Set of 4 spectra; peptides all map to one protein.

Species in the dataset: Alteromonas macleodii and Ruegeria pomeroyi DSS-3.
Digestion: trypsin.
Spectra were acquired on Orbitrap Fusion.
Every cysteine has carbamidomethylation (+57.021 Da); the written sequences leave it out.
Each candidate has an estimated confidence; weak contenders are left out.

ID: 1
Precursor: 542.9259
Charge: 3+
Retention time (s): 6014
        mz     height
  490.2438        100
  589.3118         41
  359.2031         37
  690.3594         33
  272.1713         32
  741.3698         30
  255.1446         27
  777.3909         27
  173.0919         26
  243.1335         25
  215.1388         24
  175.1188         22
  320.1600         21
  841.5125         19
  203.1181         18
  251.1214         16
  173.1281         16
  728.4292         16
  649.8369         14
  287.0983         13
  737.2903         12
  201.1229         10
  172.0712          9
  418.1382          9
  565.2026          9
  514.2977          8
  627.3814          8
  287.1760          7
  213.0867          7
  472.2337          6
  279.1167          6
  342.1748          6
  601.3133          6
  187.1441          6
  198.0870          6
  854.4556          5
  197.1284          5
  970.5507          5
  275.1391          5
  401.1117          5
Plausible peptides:
* TAFMNGDLSTVMSPR, probability 0.99
Annotated peaks: {"y4": 490.2438, "y5": 589.3118, "y3": 359.2031, "y6": 690.3594, "y2": 272.1713, "y2-NH3": 255.1446, "y7": 777.3909, "b2": 173.0919, "y1": 175.1188, "b3": 320.1600, "int. FM-CO": 251.1214, "int. LS-CO": 173.1281, "int. NGD": 287.0983, "b7": 737.2903, "int. LS": 201.1229, "int. NG": 172.0712, "int. MNGD": 418.1382, "y4-H2O": 472.2337, "int. FM": 279.1167, "y3-NH3": 342.1748}

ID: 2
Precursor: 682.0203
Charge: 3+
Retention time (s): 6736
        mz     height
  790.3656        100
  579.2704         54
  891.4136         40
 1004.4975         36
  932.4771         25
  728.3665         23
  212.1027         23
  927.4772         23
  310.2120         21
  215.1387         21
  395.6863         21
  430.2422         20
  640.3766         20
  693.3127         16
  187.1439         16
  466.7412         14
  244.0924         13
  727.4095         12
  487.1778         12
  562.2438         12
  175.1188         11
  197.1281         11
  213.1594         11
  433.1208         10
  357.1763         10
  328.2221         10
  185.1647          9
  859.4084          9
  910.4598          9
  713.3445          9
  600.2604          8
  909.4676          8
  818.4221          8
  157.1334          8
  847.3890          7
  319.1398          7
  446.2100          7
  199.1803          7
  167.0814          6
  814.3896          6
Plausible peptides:
* LTLLDQNEIITPNPCFR, probability 0.99
Annotated peaks: {"y6": 790.3656, "y4": 579.2704, "y7": 891.4136, "y8": 1004.4975, "int. PN": 212.1027, "b8": 927.4772, "b3-H2O": 310.2120, "b2": 215.1387, "y6++": 395.6863, "y5": 693.3127, "a2": 187.1439, "int. DQ": 244.0924, "int. DQNE": 487.1778, "y4-NH3": 562.2438, "y1": 175.1188, "b2-H2O": 197.1281, "int. LDQ": 357.1763, "b3": 328.2221, "b8-H2O": 909.4676, "y7++": 446.2100}

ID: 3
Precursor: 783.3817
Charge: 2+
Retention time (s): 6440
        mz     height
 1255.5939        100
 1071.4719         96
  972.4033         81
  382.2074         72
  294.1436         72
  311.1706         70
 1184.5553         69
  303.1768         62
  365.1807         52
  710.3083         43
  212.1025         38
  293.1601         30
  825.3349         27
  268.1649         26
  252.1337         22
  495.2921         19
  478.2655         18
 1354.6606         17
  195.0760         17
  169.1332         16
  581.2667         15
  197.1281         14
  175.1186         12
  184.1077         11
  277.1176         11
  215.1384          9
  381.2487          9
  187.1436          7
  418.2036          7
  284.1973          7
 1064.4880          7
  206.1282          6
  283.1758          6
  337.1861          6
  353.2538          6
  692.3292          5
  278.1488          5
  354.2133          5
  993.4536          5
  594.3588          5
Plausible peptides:
* NPVAIVFDEYDAGR, probability 0.99
Annotated peaks: {"y11": 1255.5939, "y9": 1071.4719, "y8": 972.4033, "b4": 382.2074, "b3-NH3": 294.1436, "b3": 311.1706, "y10": 1184.5553, "y3": 303.1768, "b4-NH3": 365.1807, "y6": 710.3083, "b2": 212.1025, "b3-H2O": 293.1601, "y7": 825.3349, "int. PVA": 268.1649, "b5": 495.2921, "b5-NH3": 478.2655, "y12": 1354.6606, "b2-NH3": 195.0760, "int. PV-CO": 169.1332, "y5": 581.2667, "int. PV": 197.1281, "y1": 175.1186, "a2": 184.1077, "int. PVAI": 381.2487, "y4": 418.2036, "int. VAI": 284.1973, "a3": 283.1758, "a4": 354.2133, "b6": 594.3588}

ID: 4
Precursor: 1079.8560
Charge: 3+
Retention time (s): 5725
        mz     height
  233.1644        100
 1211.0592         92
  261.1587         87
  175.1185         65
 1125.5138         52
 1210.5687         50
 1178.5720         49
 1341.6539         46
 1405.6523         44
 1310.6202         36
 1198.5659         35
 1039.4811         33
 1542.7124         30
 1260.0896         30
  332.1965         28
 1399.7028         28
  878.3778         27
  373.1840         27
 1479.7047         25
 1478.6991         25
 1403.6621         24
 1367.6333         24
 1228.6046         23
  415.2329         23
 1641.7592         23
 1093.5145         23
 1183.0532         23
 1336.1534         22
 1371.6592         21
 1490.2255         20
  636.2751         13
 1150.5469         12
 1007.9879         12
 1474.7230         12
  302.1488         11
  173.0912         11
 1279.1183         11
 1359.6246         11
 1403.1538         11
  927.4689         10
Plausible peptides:
* LFATANTVGLGDTTGLYHGTQQINQAQM(ox)DR, probability 0.99
Annotated peaks: {"a2": 233.1644, "b2": 261.1587, "y1": 175.1185, "y20++": 1125.5138, "y22++": 1210.5687, "y22-CH4SO++": 1178.5720, "y12-CH4SO": 1341.6539, "y12": 1405.6523, "y24++": 1310.6202, "y18++": 1039.4811, "y13": 1542.7124, "y23++": 1260.0896, "b3": 332.1965, "y7": 878.3778, "y3-CH4SO": 373.1840, "y13-CH4SO isotope": 1479.7047, "y13-CH4SO": 1478.6991, "y26++ isotope": 1403.6621, "y25++": 1367.6333, "b24-H2O++": 1228.6046, "b4-H2O": 415.2329, "y14-CH4SO": 1641.7592, "y20-CH4SO++": 1093.5145, "y5": 636.2751, "b28++": 1474.7230, "int. AT": 173.0912, "y26++": 1403.1538}

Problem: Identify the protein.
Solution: Cobaltochelatase subunit CobS (SPO2853, Q5LPJ5, Ruegeria pomeroyi).

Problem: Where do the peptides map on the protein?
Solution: NPVAIVFDEYDAGR (134-147), LTLLDQNEIITPNPCFR (164-180), LFATANTVGLGDTTGLYHGTQQINQAQMDR (181-210), TAFMNGDLSTVMSPR (257-271).

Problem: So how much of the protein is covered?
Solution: The coverage comes to 76 of 328 residues, or 23%.